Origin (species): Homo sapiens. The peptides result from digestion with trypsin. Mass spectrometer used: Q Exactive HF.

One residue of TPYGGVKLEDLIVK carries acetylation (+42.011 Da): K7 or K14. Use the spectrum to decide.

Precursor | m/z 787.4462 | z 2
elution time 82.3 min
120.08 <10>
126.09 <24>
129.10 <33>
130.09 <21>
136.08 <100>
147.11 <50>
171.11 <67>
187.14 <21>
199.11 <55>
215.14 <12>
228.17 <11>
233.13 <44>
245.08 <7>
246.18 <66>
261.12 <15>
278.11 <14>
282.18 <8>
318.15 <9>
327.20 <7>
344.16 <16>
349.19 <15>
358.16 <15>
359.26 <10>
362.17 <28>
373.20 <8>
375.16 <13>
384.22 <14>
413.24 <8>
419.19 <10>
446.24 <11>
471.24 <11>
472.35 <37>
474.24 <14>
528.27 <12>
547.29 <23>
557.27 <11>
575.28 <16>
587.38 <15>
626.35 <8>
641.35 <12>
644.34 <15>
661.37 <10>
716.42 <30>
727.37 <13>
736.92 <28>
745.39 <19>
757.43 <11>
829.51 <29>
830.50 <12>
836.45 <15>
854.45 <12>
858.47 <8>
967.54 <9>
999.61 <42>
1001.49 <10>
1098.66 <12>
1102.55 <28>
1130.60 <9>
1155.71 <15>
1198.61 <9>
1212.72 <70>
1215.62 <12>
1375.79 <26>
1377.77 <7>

With the modification at K7, the peptide reads TPYGGVK[+42.0106]LEDLIVK. Supporting ion data: y1+ at 147.11, y2+ at 246.18 and y4+ at 472.35. Fit: K7, not K14.

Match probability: 99%
Fragment assignments: [(126.09, "Imm-K(ac)-NH3"), (129.10, "y1-H2O+"), (130.09, "y1-NH3+"), (136.08, "Imm-Y"), (147.11, "y1+"), (171.11, "a2+"), (199.11, "b2+"), (228.17, "y2-H2O+"), (233.13, "internal PY-CO"), (245.08, "internal ED"), (246.18, "y2+"), (261.12, "internal PY"), (278.11, "internal YGG"), (318.15, "internal PYG"), (327.20, "internal GVK[+42.0106]"), (344.16, "b3-H2O+"), (358.16, "internal LED"), (359.26, "y3+"), (362.17, "b3+"), (373.20, "b7++"), (375.16, "internal PYGG"), (384.22, "internal GGVK[+42.0106]"), (413.24, "internal K[+42.0106]LE"), (419.19, "b4+"), (471.24, "internal LEDL"), (472.35, "y4+"), (474.24, "internal PYGGV"), (547.29, "a6+"), (557.27, "b6-H2O+"), (575.28, "b6+"), (587.38, "y5+"), (644.34, "internal PYGGVK[+42.0106]"), (716.42, "y6+"), (727.37, "b7-H2O+"), (736.92, "y13++"), (745.39, "b7+"), (829.51, "y7+"), (858.47, "b8+"), (999.61, "y8+"), (1102.55, "b10+"), (1155.71, "y10+"), (1198.61, "b11-NH3+"), (1212.72, "y11+"), (1215.62, "b11+"), (1375.79, "y12+")]